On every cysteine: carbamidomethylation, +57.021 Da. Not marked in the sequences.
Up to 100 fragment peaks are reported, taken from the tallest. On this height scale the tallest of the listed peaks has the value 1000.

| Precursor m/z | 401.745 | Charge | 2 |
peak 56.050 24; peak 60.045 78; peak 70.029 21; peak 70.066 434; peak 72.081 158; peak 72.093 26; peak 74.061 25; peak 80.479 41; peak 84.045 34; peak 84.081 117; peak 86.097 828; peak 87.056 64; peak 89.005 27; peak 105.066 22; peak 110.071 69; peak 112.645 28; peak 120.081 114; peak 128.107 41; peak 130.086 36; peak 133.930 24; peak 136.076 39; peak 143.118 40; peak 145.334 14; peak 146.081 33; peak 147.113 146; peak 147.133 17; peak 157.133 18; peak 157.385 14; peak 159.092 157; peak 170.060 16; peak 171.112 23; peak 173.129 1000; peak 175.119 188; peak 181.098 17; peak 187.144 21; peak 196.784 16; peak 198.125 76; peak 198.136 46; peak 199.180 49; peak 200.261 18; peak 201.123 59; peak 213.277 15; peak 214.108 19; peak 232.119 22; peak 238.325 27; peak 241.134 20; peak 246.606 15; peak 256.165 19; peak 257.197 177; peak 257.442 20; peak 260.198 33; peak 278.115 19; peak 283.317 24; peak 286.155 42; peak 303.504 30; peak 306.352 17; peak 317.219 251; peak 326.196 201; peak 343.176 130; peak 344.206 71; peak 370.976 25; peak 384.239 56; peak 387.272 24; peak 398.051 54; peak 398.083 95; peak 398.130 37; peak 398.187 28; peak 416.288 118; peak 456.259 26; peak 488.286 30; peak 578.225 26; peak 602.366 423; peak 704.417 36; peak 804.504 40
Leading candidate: SIWVGLK
Match confidence: 0.95
Modifications: none
Formula: C39H63N9O9
Matched intensity: 57%
Measured neutral mass: 801.475 Da
Order not fixed by the main ion series: S1-I2
Marked peaks: 173.129 a2; 86.097 imm. L/I; 602.366 y5; 317.219 y3; 72.081 imm. V; 159.092 imm. W; 147.113 y1; 343.176 int WVG; 416.288 y4; 84.081 imm. K-NH3; 60.045 a1; 201.123 b2; 286.155 int WV; 143.118 int GL-CO; 130.086 y1-NH3; 260.198 y2; 456.259 int IWVG; 171.112 int GL

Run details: Source species: Schistosoma mansoni. Sample conditions: material: esophageal fragment; time: adult, 45 days after mouse infection. Digestion protease: trypsin.